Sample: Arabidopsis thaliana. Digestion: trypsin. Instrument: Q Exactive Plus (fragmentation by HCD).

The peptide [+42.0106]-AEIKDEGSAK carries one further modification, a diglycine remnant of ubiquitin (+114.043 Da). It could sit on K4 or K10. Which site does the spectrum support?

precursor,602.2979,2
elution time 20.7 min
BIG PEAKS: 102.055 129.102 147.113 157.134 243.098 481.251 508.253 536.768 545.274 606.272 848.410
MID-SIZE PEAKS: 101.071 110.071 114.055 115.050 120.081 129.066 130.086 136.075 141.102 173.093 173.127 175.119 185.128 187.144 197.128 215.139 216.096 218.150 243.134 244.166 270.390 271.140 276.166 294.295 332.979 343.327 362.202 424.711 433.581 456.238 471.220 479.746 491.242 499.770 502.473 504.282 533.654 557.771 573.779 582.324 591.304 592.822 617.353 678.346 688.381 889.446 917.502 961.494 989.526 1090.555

So it is K4: [+42.0106]-AEIK[+114.0429]DEGSAK. Fits K4, not K10: y1 at 147.113, y5 at 491.242 and y6 at 606.272.

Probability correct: 99%
Fragment annotation: imm(E) = 102.055 | b1 = 114.055 | y1-H2O = 129.102 | y1-NH3 = 130.086 | y1 = 147.113 | int(GSA) = 216.096 | y2 = 218.150 | b2 = 243.098 | y4 = 362.202 | y7^2+ = 424.711 | y8^2+ = 481.251 | y5 = 491.242 | y9-H2O^2+ = 536.768 | y6 = 606.272 | y7 = 848.410 | y8 = 961.494